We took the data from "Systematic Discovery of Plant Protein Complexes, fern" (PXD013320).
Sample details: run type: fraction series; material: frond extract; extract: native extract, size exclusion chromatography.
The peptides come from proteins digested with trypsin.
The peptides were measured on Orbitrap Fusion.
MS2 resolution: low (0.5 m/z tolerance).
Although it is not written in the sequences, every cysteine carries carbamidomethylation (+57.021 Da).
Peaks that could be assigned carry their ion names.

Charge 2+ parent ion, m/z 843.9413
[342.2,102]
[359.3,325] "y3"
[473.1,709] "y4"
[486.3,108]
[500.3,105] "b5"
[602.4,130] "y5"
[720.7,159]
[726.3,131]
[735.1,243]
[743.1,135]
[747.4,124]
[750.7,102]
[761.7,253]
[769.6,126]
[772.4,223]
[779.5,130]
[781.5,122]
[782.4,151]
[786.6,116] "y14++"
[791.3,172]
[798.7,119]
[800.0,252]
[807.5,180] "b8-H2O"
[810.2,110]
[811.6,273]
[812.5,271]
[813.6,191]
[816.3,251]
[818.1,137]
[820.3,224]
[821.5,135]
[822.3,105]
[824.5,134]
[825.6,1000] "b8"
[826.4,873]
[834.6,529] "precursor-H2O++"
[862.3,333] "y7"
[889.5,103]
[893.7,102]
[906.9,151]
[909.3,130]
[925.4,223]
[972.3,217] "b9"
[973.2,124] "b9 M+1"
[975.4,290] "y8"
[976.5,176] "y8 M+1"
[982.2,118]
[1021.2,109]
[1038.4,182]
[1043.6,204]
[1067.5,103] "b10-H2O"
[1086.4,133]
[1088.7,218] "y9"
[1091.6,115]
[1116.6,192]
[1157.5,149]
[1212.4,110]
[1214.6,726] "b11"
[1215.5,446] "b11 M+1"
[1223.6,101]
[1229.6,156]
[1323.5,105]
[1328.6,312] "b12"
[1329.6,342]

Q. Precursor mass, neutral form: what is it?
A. Subtract 1.00728 from the m/z and multiply the result by 2: 1685.868 Da.

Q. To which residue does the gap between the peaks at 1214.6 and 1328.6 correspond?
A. With a residue mass of 114.0, asparagine (N) matches the gap of 114.0.

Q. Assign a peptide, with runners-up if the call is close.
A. DAIEAVLLM(ox)IENPSR
Estimated probability: 99%

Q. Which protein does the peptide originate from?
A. NAD-dependent epimerase/dehydratase domain-containing protein (KP509_13G064600, A0A8T2TIL0), residues 265 to 279.

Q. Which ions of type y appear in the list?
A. y3, y4, y5, y7, y8, y9 and y14.

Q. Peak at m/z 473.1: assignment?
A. For m/z 473.1, the assignment is y4: the last 4 residues (NPSR), charge 1+.